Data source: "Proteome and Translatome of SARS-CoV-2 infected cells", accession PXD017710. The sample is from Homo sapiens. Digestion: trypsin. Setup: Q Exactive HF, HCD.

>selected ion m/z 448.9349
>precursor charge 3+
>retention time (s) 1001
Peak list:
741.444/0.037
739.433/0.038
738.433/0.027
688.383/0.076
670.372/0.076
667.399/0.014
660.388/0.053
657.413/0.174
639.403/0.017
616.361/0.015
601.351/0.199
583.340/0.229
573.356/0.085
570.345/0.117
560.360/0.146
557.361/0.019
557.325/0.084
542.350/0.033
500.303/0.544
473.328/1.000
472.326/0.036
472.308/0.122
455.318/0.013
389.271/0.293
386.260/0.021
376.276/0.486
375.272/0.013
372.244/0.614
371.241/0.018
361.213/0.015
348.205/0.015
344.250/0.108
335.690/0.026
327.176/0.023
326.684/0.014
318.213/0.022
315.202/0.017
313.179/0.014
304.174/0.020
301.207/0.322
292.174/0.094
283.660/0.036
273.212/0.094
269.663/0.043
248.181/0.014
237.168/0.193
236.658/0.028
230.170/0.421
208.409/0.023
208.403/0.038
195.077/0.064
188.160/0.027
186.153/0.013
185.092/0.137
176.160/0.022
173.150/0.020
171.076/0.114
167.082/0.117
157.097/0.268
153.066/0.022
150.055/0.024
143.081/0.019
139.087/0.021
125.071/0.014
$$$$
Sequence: [TMT6plex]-AAQTSPSPK[TMT6plex] (prob. 0.99)
Elemental formula: C53[13C]8H103N13[15N]2O18
Error: +1.0 ppm
Share of listed intensity explained: 78%
Source protein: ATP synthase F(1) complex subunit beta, mitochondrial (ATP5F1B, P06576)
Position in protein: 47-55
Neutral mass: 1343.783 Da
Cleavage: one end was not made by the enzyme
Order taken from the database: none
Ion assignments:
157.097 SP-CO internal
167.082 SP-H2O internal
185.092 SP internal
230.170 cleaved tag
237.168 y_2²⁺
273.212 a_1
301.207 b_1
344.250 a_2
372.244 b_2
376.276 y_1
455.318 y_2-H2O
472.308 a_3
473.328 y_2
500.303 b_3
542.350 y_3-H2O
560.360 y_3
573.356 a_4
583.340 b_4-H2O
601.351 b_4
639.403 y_4-H2O
657.413 y_4
660.388 a_5
670.372 b_5-H2O
688.383 b_5